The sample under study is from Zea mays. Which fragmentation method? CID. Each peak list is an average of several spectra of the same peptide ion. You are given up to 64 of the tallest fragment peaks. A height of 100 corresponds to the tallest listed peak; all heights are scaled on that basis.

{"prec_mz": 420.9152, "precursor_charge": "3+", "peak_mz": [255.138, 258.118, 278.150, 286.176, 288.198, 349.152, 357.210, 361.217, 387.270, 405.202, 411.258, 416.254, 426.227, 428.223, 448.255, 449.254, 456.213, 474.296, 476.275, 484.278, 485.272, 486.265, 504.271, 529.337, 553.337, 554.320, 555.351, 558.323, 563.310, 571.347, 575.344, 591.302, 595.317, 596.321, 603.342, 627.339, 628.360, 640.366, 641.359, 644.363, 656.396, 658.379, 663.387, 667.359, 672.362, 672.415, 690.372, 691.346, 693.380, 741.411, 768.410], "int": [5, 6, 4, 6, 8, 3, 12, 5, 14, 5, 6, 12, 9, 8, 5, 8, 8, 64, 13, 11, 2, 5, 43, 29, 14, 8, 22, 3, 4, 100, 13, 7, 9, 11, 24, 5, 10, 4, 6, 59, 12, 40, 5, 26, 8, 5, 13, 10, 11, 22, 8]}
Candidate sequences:
#1 KEVFVSPSVLR 99%
Modified residues: none | Elemental formula: C58H97N15O16 | Monoisotopic mass: 1259.7238 Da | Matched intensity: 53% | Bonds covered: 7 of 10
Identified fragments: 571.347 = y(5), 474.296 = y(4), 504.271 = b(4), 658.379 = y(6), 603.342 = b(5), 387.270 = y(3), 553.337 = y(5)-H2O, 690.372 = b(6), 575.344 = a(5), 476.275 = a(4), 357.210 = b(3), 288.198 = y(2), 672.362 = b(6)-H2O, 554.320 = y(5)-NH3, 641.359 = y(6)-NH3, 286.176 = y(5)^2, 486.265 = b(4)-H2O, 640.366 = y(6)-H2O